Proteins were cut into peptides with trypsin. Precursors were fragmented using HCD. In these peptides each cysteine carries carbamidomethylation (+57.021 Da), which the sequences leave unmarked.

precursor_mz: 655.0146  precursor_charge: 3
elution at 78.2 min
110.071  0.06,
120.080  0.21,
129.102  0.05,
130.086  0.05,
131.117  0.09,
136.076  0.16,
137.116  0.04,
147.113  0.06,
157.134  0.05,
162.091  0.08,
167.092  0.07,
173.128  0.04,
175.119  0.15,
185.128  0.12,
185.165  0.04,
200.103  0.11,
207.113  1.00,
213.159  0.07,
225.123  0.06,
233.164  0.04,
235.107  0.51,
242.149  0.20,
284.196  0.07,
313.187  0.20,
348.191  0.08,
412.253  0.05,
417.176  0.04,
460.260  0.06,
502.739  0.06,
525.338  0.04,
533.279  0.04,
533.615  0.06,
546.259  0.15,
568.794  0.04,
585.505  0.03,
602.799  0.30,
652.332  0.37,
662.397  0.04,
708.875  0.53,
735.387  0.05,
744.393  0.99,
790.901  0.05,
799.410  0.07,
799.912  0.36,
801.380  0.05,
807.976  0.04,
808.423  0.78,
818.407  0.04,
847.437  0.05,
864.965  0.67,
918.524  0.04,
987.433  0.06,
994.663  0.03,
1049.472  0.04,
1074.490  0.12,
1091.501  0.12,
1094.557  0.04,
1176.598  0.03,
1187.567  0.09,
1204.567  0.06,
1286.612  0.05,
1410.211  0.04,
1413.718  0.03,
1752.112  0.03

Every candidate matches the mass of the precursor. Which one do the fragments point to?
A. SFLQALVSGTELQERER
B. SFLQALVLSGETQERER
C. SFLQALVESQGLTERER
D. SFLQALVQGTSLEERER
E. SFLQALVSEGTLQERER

The answer is B, SFLQALVLSGETQERER. Matching b and y ions: 10 for A, 14 for B, 10 for C, 10 for D and 10 for E.

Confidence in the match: very strong
Identified fragments: 175.119 -> y1; 460.260 -> y3; 818.407 -> y6; 502.739 -> y8(2+); 1091.501 -> y9; 546.259 -> y9(2+); 602.799 -> y10(2+); 652.332 -> y11(2+); 708.875 -> y12(2+); 744.393 -> y13(2+); 808.423 -> y14(2+); 864.965 -> y15(2+); 235.107 -> b2; 348.191 -> b3; 801.380 -> y6-NH3; 1074.490 -> y9-NH3; 1187.567 -> y10-NH3; 735.387 -> y13-H2O(2+); 799.410 -> y14-H2O(2+); 799.912 -> y14-NH3(2+); 207.113 -> a2; 157.134 -> internal-AL-CO; 185.128 -> internal-AL; 185.165 -> internal-LV-CO; 200.103 -> internal-QA; 213.159 -> internal-LV; 242.149 -> internal-LQ; 284.196 -> internal-ALV; 313.187 -> internal-LQA; 412.253 -> internal-QALV; 120.080 -> immonium F